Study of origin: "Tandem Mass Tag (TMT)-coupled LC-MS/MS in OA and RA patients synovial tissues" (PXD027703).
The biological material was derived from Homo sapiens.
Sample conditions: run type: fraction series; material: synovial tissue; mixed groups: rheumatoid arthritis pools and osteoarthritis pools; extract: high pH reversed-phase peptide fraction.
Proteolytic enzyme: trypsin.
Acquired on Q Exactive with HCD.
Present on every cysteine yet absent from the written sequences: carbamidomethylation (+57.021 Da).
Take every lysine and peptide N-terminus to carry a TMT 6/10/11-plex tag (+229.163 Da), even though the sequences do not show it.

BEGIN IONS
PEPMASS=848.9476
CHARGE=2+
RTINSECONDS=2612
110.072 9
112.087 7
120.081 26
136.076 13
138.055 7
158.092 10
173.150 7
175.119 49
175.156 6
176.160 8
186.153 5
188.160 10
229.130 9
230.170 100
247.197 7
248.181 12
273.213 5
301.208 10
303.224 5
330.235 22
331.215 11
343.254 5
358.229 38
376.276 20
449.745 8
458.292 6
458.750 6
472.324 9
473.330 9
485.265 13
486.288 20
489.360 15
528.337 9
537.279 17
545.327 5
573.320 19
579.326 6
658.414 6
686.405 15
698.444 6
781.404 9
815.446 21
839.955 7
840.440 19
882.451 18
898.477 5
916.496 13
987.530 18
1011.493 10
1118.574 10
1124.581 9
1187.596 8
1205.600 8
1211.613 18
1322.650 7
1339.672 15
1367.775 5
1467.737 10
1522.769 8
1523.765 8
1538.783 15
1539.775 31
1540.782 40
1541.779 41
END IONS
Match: QQSLETAMSFVAR - confident, 99%
Modifications: only the fixed ones; Monoisotopic mass: 1695.8817 Da; Intensity explained: 59%; Bond coverage: 10 of 12; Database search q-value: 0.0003; Taxon: Homo sapiens; Neutral mass: 1695.881 Da; Residues the ladder does not order: F10-A12
Assigned peaks: 112.087 -> imm. R-NH3 | 120.081 -> imm. F | 158.092 -> y1-NH3 | 175.119 -> y1 | 229.130 -> y2-NH3 | 230.170 -> intact tag | 330.235 -> a1 | 358.229 -> b1 | 458.292 -> a2 | 486.288 -> b2 | 545.327 -> a3 | 573.320 -> b3 | 579.326 -> y5 | 658.414 -> a4 | 686.405 -> b4 | 781.404 -> y7 | 815.446 -> b5 | 840.440 -> precursor-NH3²⁺ | 882.451 -> y8 | 898.477 -> b6-H2O | 916.496 -> b6 | 987.530 -> b7 | 1011.493 -> y9 | 1118.574 -> b8 | 1124.581 -> y10 | 1187.596 -> b9-H2O | 1205.600 -> b9 | 1211.613 -> y11 | 1322.650 -> y12-NH3 | 1339.672 -> y12 | 1522.769 -> b12 | 1523.765 -> b12 M+1